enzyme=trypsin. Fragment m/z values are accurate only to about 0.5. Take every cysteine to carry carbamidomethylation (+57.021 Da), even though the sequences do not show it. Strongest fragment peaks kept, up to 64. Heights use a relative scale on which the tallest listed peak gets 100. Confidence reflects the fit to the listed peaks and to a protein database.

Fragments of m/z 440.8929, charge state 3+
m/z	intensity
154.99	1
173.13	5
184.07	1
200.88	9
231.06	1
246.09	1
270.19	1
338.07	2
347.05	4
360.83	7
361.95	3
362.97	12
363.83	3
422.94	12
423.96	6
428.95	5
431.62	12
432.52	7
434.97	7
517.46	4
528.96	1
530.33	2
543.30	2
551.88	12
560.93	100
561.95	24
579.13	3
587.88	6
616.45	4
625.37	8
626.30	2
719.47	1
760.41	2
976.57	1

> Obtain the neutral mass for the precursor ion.
Applying (m/z − 1.00728) × 3 yields 1319.657 Da.

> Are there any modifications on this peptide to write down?
Modifications to report: none.

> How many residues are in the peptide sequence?
12 amino acid residues.

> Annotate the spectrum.
y3 +TLK (360.83), y7++ (431.62), y9++ +GD (517.46), y10++ +S (560.93), y11++ +E (625.37), b2 +AE (200.88), b6 (587.88), b8++ +EK (422.94), y10-H2O++ or y10-NH3++ (551.88)

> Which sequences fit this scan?
AESGDKEKDTLK (prob. 0.99)

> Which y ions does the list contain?
y3, y7, y9, y10 and y11.

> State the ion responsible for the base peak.
m/z 560.93 is labelled y10++, which refers to the last 10 residues (SGDKEKDTLK), charge 2+.

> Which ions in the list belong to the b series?
b2, b6 and b8.

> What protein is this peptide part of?
SAFB-like transcription modulator (SLTM, Q9NWH9), residues 328 to 339.